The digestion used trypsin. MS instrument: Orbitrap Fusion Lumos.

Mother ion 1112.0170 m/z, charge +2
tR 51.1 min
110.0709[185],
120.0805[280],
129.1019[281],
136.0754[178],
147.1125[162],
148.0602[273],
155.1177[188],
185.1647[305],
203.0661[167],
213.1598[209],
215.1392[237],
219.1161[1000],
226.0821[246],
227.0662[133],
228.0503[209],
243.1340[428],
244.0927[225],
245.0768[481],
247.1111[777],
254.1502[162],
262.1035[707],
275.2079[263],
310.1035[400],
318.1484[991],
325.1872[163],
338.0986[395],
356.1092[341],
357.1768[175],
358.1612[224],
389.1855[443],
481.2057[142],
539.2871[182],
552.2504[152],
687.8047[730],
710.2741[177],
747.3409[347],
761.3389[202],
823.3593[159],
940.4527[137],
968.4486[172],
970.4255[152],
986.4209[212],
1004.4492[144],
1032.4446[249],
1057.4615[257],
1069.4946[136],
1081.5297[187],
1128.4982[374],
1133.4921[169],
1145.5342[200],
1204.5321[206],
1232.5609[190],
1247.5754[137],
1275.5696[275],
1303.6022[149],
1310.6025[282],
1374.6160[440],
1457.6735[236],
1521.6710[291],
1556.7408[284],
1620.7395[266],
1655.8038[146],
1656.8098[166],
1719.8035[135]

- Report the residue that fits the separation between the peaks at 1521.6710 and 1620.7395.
  The interval measures 99.0685 and matches valine (V), residue mass 99.0684.

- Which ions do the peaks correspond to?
  y1 (148.0602); y2 (262.1035); b2 (247.1111); b3 (318.1484); b4 (389.1855); b5 (552.2504); b9 (1032.4446); b10 (1145.5342); b12++ (687.8047); b13 (1521.6710); b13++ (761.3389); b14 (1620.7395); b15 (1719.8035); y2-H2O (244.0927); y2-NH3 (245.0768); b3-CH4SO (254.1502); b4-CH4SO (325.1872); b9-CH4SO (968.4486); b10-CH4SO (1081.5297); b12-CH4SO (1310.6025); b13-CH4SO (1457.6735); b14-CH4SO (1556.7408); b15-CH4SO (1655.8038); a2 (219.1161); a9 (1004.4492); internal VI-CO (185.1647); internal VI (213.1598); internal IE-CO (215.1392); internal IE (243.1340); internal IEN (357.1768); internal IDDH (481.2057); immonium H (110.0709); immonium F (120.0805); immonium Y (136.0754); b15-CH4SO iso1 (1656.8098)

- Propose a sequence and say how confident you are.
  M[Oxidation]VAAYIDDHINDFVVIENE - very strong, 99%

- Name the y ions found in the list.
  y1 and y2.

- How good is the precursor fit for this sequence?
  The error is -0.3 ppm relative to the theoretical m/z of 1112.0174.